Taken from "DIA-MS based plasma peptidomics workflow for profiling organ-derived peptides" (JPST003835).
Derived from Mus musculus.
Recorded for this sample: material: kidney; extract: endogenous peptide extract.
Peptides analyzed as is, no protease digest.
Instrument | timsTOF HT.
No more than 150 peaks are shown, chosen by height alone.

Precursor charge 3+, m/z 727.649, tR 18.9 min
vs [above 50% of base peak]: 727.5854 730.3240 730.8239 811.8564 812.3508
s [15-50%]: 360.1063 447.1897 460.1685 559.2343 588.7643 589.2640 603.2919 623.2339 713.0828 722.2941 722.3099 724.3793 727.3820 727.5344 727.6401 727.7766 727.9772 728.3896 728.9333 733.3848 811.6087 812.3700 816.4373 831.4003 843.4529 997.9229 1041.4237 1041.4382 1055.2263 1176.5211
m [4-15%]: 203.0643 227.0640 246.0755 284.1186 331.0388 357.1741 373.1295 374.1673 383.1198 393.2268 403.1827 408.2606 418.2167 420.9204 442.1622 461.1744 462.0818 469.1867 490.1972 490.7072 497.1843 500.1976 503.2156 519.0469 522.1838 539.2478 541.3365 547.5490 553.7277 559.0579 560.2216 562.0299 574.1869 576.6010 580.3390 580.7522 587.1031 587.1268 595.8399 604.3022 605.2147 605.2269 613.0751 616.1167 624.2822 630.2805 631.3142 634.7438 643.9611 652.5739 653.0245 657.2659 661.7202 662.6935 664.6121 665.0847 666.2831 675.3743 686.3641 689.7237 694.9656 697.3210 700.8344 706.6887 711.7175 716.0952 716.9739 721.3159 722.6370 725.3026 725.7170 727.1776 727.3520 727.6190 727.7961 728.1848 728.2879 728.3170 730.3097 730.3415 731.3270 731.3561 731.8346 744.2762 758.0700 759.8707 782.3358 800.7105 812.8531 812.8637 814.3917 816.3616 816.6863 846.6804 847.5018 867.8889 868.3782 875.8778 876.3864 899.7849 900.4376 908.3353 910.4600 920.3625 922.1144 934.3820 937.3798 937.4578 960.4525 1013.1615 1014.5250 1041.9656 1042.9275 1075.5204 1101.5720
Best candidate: VSDEQYPDATDEDLTSHMK, 99%
Modified residues: none | Formula: C90H137N23O38S | Monoisotopic mass: 2179.9216 Da | Protein match: Osteopontin (Spp1, P10923) | Organism: Mus musculus | Neutral mass: 2179.925 Da
Assignments: 603.2919 = y5+, 831.4003 = y7+, 960.4525 = y8+, 1176.5211 = y10+, 588.7643 = y10++, 624.2822 = y11++, 730.3240 = y13++, 811.8564 = y14++, 875.8778 = y15++, 997.9229 = y17++, 1041.4382 = y18++, 559.2343 = b5+, 722.2941 = b6+, 934.3820 = b8+, 814.3917 = y7-NH3+, 721.3159 = y13-H2O++, 360.1063 = internal-DED, 447.1897 = internal-YPDA, 460.1685 = internal-SDEQ, 500.1976 = internal-PDATD, 461.1744 = internal-SDEQ M+1, 589.2640 = y10++ M+1, 730.8239 = y13++ M+1, 731.3270 = y13++ M+2, 731.8346 = y13++ M+3, 812.3508 = y14++ M+1, 812.8531 = y14++ M+2, 876.3864 = y15++ M+1